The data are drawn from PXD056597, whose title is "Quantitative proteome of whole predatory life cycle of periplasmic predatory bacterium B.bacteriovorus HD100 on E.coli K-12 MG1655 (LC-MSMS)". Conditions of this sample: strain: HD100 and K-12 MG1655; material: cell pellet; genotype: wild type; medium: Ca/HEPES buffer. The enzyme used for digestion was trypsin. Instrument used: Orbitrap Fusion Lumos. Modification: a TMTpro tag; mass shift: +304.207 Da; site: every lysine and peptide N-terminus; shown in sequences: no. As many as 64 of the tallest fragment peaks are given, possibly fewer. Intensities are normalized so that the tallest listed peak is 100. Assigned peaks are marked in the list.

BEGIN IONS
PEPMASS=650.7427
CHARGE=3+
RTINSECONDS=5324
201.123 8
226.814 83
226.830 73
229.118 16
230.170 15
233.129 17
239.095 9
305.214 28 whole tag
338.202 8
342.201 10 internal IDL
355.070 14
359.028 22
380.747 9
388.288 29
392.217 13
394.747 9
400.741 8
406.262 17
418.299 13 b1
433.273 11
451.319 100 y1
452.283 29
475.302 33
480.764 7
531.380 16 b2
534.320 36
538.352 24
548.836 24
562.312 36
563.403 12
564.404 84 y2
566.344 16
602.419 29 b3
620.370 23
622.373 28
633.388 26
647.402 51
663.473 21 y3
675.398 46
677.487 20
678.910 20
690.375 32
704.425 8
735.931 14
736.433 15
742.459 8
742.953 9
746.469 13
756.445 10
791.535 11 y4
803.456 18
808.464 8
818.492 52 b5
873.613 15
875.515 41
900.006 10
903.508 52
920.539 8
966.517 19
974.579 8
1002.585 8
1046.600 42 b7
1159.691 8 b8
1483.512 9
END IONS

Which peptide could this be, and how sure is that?
LLATDIDLQVLK
Match confidence: secure
Also possible: none
Probable co-eluting peptide: GAEQIYIPVLIK/3 at m/z 651.41, with 433.273 (b2) | 562.312 (b3) | 677.487 (y3) | 690.375 (b4) | 803.456 (b5) | 873.613 (y5) | 966.517 (b6)